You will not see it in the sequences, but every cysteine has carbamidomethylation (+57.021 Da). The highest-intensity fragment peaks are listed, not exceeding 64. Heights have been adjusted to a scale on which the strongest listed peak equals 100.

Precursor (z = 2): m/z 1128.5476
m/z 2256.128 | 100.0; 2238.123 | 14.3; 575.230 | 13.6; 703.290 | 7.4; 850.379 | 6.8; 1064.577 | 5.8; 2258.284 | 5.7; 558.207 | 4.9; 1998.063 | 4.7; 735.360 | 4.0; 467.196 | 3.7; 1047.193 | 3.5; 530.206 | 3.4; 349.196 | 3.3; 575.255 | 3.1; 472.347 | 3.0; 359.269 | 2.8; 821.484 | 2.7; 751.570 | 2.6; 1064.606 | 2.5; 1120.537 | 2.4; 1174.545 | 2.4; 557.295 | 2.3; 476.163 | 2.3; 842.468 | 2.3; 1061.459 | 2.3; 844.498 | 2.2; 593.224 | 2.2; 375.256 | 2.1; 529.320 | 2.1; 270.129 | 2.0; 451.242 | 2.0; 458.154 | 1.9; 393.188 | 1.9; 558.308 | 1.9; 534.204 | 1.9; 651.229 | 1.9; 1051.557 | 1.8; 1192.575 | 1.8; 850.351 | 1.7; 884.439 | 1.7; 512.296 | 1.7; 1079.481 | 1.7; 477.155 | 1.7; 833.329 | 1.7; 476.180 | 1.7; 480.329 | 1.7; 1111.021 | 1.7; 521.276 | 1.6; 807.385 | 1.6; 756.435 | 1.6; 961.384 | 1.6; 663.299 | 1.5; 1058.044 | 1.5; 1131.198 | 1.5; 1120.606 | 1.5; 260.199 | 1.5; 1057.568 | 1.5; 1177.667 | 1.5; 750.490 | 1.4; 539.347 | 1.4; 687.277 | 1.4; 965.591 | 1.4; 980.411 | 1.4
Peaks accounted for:
260.199	y2 +LK
359.269	y3 +V
472.347	y4 +I
821.484	y7 +AYD
1064.577	y9 +NE
1177.667	y10 +I
476.163	b5
575.230	b6 +V
703.290	b7 +Q
850.351	b8 +F
1079.481	b10 +QT
1192.575	b11 +I
458.154	b5-H2O
558.207	b6-NH3
833.329	b8-NH3
961.384	b9-NH3
1061.459	b10-H2O
1174.545	b11-H2O
2256.128	precursor
Proposed peptides:
1. GSNCGVQFQTINEAYDIVLK [very strong]
Mods: only the fixed ones | Monoisotopic mass: 2255.0892 Da | Backbone bonds with an ion: 10 of 19

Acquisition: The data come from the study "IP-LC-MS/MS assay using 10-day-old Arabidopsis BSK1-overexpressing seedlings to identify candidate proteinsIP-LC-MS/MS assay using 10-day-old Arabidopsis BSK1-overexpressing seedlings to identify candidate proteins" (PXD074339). Taxon: Arabidopsis thaliana. Sample conditions: material: seedlings; time: 10 days; extract: anti-GFP immunoprecipitation. The protease used was trypsin. Precursors were fragmented using CID; instrument: timsTOF Pro.